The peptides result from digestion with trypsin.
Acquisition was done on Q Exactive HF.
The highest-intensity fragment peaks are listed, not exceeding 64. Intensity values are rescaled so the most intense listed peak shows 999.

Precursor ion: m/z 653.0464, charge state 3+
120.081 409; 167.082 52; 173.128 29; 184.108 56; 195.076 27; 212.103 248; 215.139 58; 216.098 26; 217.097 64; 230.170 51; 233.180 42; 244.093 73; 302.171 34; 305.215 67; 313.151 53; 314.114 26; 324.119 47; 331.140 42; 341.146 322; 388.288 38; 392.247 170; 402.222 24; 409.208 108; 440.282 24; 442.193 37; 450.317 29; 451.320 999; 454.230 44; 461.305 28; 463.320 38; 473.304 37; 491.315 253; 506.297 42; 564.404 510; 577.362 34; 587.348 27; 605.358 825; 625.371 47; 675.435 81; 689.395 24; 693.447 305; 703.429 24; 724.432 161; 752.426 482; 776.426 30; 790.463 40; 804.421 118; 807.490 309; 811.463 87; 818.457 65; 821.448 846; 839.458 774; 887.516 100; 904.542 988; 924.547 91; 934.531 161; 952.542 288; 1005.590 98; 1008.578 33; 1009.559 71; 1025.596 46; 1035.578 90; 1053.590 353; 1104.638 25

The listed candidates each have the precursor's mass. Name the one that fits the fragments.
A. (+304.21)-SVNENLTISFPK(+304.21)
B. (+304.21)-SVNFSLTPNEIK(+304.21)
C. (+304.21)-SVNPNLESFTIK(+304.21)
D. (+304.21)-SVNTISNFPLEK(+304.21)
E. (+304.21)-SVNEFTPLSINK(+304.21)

B, which is (+304.21)-SVNFSLTPNEIK(+304.21). Matched fragment ions of the b and y series: 4 for A, 13 for B, 5 for C, 5 for D and 4 for E.

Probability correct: 0.99
Peak identities: [(451.320, "y_1"), (564.404, "y_2"), (693.447, "y_3"), (807.490, "y_4"), (904.542, "y_5"), (1005.590, "y_6"), (392.247, "b_1"), (491.315, "b_2"), (605.358, "b_3"), (752.426, "b_4"), (839.458, "b_5"), (952.542, "b_6"), (1053.590, "b_7"), (675.435, "y_3-H2O"), (790.463, "y_4-NH3"), (887.516, "y_5-NH3"), (473.304, "b_2-H2O"), (587.348, "b_3-H2O"), (821.448, "b_5-H2O"), (934.531, "b_6-H2O"), (1035.578, "b_7-H2O"), (463.320, "a_2"), (577.362, "a_3"), (724.432, "a_4"), (811.463, "a_5"), (924.547, "a_6"), (1025.596, "a_7"), (184.108, "PN-CO internal"), (212.103, "PN internal"), (215.139, "LT internal"), (216.098, "NE-CO internal"), (244.093, "NE internal"), (302.171, "SLT internal"), (313.151, "TPN internal"), (341.146, "PNE internal"), (442.193, "TPNE internal"), (454.230, "PNEI internal"), (120.081, "Imm-F"), (305.215, "tag ion")]